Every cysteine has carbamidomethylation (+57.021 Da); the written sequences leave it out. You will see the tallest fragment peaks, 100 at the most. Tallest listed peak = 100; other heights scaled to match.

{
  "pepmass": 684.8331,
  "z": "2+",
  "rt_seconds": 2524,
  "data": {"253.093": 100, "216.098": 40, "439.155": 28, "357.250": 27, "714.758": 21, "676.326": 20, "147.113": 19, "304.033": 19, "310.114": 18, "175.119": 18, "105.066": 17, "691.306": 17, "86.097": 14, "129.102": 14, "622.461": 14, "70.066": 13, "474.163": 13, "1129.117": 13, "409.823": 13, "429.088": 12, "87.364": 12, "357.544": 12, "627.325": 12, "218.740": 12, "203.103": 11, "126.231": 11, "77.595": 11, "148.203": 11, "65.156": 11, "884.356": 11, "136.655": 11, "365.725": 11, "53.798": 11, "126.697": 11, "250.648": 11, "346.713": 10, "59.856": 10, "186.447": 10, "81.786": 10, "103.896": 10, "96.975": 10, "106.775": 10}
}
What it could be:
1. DHGEGGTMVGAPLK - confident, 99%
Modified residues: none | Chemical formula: C57H93N17O20S | Calculated monoisotopic mass: 1367.6503 Da | Matched intensity: 43% | Neutral mass: 1367.652 Da | Residues whose order the peaks leave open: G5-V9, G10-A11, P12-L13
Fragment matches: immonium P = 70.07, immonium L/I = 86.10, y1-H2O = 129.10, y1 = 147.11, int. GGT = 216.10, b2 = 253.09, b3 = 310.11, y3 = 357.25, b4 = 439.16, y13^2+ = 627.33, b9 = 884.36

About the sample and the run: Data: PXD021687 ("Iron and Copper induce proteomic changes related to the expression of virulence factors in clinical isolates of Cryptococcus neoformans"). The sample was taken from Cryptococcus neoformans VNI. The digest was prepared with trypsin. Mass spectrometer used: Q Exactive HF.